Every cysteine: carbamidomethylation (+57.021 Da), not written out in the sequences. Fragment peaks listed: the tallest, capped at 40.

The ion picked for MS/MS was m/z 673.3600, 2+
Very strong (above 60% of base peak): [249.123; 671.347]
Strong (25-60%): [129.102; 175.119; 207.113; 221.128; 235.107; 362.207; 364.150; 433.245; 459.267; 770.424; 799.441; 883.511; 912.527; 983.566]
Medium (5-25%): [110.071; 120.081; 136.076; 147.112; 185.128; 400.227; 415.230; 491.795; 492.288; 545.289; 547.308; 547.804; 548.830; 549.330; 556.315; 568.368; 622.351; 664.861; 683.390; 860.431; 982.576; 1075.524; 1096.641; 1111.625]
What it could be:
  AYEVLSDKHKR - 90%
Modifications: none
Theoretical neutral mass: 1344.7150 Da
Share of listed intensity explained: 30%
Backbone bonds with an ion: 7 of 10
Precursor neutral mass: 1344.705 Da
Order not shown by the fragments: A1-Y2, K8-K10
Interpreted peaks: y6 (770.424), a2 (207.113), y7 (883.511), b3 (364.150), b2 (235.107), y1 (175.119), imm(Y) (136.076), y4 (568.368), y9 (1111.625), y9²⁺ (556.315), y8²⁺ (491.795), y8 (982.576), imm(H) (110.071), y9-NH3²⁺ (547.804), y9-H2O²⁺ (547.308), y5 (683.390)

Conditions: Source organism: Homo sapiens. Fragmentation = HCD.